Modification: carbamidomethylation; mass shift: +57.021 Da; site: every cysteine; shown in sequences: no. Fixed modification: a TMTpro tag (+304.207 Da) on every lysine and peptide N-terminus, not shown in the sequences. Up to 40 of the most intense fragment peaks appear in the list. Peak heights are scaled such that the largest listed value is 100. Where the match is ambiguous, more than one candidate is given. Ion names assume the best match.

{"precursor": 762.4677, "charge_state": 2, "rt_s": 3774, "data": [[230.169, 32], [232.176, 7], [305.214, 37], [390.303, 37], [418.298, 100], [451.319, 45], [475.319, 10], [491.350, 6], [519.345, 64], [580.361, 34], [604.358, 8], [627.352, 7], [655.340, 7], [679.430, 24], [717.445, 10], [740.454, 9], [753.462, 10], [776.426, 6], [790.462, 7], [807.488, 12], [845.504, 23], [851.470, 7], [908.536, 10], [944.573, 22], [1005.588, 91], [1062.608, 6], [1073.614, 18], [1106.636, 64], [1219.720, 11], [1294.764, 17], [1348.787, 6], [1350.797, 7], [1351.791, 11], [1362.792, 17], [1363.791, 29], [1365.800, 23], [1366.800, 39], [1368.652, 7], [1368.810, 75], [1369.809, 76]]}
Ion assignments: [(451.319, "y1"), (580.361, "y2"), (679.430, "y3"), (807.488, "y4"), (908.536, "y5"), (1005.588, "y6"), (1106.636, "y7"), (418.298, "b1"), (519.345, "b2"), (717.445, "b4"), (845.504, "b5"), (944.573, "b6"), (1073.614, "b7"), (790.462, "y4-NH3"), (390.303, "a1"), (491.350, "a2"), (753.462, "precursor-H2O++"), (305.214, "intact tag")]
Candidate sequences: {"ITPTQVEK": "99%"}
PTMs: only the fixed ones | Molecular formula: C56[13C]14H120N12[15N]4O20 | Precursor error: -0.5 ppm | Bond coverage: 7 of 7 | From protein: DNA-directed RNA polymerase III subunit RPC1 (POLR3A, O14802) | Observed mass: 1522.921 Da | Residues the ladder does not order: none

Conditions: Species: Homo sapiens. Cell pellets lysed in NP-40 buffer with protease and phosphatase inhibitors; 50 µg protein trypsin-digested, TMTpro labelled, fractionated, and analysed on an Orbitrap Fusion Lumos with MS2 acquisition. Conditions of this sample: strain: GSC456; material: glioblastoma stem cells; health: glioblastoma; fraction: 04. The enzyme used for digestion was trypsin. MS2 spectra: HCD, acquired on Orbitrap Fusion Lumos.